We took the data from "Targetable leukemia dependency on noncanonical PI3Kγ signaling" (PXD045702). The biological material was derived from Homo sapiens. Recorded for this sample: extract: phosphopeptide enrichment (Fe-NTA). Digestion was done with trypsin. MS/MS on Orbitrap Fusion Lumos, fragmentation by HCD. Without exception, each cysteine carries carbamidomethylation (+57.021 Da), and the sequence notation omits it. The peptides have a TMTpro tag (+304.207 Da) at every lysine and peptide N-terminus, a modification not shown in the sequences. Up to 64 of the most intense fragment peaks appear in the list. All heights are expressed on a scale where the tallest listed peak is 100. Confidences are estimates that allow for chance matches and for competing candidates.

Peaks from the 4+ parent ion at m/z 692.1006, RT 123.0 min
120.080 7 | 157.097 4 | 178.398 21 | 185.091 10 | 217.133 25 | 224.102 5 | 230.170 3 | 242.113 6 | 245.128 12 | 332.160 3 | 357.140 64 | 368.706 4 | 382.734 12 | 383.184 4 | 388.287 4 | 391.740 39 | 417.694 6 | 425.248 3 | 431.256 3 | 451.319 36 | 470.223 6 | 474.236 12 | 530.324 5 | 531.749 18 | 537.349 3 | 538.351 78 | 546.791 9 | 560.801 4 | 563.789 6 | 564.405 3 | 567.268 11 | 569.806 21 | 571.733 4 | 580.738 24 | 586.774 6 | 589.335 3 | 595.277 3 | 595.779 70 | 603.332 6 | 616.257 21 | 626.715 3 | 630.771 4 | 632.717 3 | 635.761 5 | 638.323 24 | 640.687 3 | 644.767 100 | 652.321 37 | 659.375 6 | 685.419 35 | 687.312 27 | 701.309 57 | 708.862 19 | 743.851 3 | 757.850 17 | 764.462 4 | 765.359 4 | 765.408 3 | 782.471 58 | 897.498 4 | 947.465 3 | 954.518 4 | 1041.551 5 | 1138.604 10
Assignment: GS(ph)VHS(ph)LDAGLLLPSGDPFSK
Confidence in the match: secure
Modifications: phosphorylation on S2 and phosphorylation on S5
Formula: C105[13C]14H193N25[15N]4O41P2
Precursor error: -0.1 ppm
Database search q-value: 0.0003
Protein's organism: Homo sapiens
Neutral mass: 2764.373 Da
Residues the ladder does not order: G1-H4, S5-D7
Ions assigned: 120.080 immonium F, 157.097 int(PS-CO), 185.091 int(PS), 217.133 int(PF-CO), 224.102 int(PSG-H2O), 242.113 int(PSG), 245.128 int(PF), 332.160 int(PFS), 357.140 int(PSGD), 382.734 y4-H2O^2+, 383.184 b4^2+, 391.740 y4^2+, 417.694 b5-H3PO4^2+, 431.256 b2-H3PO4, 451.319 y1, 474.236 b6-H3PO4^2+, 530.324 b3-H3PO4, 531.749 b7-H3PO4^2+, 538.351 y2, 560.801 y8-H2O^2+, 567.268 b8-H3PO4^2+, 569.806 y8^2+, 571.733 b7-H2O^2+, 580.738 b7^2+, 595.779 b9-H3PO4^2+, 616.257 b8^2+, 635.761 b9-H2O^2+, 644.767 b9^2+, 652.321 b10-H3PO4^2+, 685.419 y3, 701.309 b10^2+, 708.862 b11-H3PO4^2+, 757.850 b11^2+, 764.462 y4-H2O, 765.359 b4, 765.408 b12-H3PO4^2+, 782.471 y4, 897.498 y5, 947.465 b6-H3PO4, 954.518 y6, 1041.551 y7, 1138.604 y8